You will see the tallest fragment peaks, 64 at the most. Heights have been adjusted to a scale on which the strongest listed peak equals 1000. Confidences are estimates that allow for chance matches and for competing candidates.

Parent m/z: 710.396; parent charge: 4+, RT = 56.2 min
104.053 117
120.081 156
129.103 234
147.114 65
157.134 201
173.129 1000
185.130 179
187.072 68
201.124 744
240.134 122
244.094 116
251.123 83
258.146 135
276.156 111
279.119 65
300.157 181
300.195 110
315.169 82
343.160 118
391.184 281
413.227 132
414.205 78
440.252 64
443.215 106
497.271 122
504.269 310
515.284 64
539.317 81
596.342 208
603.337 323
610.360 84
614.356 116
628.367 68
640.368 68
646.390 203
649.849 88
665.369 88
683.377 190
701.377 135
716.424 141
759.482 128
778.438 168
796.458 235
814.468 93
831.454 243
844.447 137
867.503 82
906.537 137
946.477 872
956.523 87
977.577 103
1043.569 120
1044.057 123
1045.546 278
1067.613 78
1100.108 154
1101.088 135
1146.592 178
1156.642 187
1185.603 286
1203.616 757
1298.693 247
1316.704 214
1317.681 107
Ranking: {"IADAGVILDLAVHDIDVMAFLANSKVK": 0.90}
Modified residues: none
Formula: C128H212N32O38S
Calculated mass: 2837.5361 Da
Share of listed intensity explained: 20%
Bonds covered: 11 of 26
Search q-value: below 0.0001
Organism: Methanococcus maripaludis
Order not fixed by the main ion series: I1-A2, A4-V6, D9-V12, H13-M18, A22-V26
What each peak is:
- y1-H2O, 129.103
- y6, 646.390
- a2, 157.134
- y21 2+, 1156.642
- b3, 300.157
- b2, 185.130
- immonium F, 120.081
- y20 2+, 1100.108
- y15 2+, 844.447
- y8, 906.537
- y7, 759.482
- y19 2+, 1043.569
- immonium M, 104.053
- y9, 977.577
- y6-H2O, 628.367
- b7, 640.368
- y1, 147.114

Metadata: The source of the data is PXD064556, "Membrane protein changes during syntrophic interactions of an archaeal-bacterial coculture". Species in the dataset: Nitratidesulfovibrio vulgaris str. Hildenborough and Methanococcus maripaludis S2. Sample conditions: material: whole cells; medium: CCMA medium, anaerobic, 37 °C; time: stationary phase. Digestion of the proteins employed trypsin. The spectra come from Orbitrap Exploris 480, and fragmentation was by HCD.